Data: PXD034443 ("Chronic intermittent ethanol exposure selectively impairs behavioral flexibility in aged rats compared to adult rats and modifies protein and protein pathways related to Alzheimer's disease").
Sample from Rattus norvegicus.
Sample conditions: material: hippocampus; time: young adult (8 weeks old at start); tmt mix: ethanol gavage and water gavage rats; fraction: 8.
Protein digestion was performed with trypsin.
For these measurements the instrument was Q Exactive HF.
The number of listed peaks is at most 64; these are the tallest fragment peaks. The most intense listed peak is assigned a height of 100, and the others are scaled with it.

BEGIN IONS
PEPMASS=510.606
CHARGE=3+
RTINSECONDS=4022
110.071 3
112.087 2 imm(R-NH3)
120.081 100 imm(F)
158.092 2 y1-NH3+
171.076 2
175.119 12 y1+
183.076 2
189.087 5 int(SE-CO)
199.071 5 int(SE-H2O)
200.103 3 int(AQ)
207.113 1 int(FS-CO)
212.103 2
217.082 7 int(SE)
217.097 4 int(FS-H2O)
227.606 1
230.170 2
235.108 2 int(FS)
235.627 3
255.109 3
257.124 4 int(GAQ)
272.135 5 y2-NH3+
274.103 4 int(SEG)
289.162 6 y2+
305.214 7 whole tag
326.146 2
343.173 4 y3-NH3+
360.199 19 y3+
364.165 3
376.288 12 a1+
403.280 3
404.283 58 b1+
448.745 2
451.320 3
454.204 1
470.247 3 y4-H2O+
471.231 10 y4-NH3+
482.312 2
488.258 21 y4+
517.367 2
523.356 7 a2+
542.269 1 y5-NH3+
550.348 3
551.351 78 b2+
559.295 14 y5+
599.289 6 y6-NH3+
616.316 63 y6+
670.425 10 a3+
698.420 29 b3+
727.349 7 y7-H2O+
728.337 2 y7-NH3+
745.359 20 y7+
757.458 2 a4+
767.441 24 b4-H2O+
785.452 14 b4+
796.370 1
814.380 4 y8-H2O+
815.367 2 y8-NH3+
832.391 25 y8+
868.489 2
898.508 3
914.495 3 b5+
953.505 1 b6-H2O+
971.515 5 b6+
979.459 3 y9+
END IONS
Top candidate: [+304.2071]-VFFSEGAQANR
Match probability: 99%
PTMs: a TMTpro tag on the N-terminus; Molecular formula: C62[13C]7H105N17[15N]2O20; Explained intensity: 93%; Bonds covered: 10 of 10; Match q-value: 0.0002; Observed mass: 1528.796 Da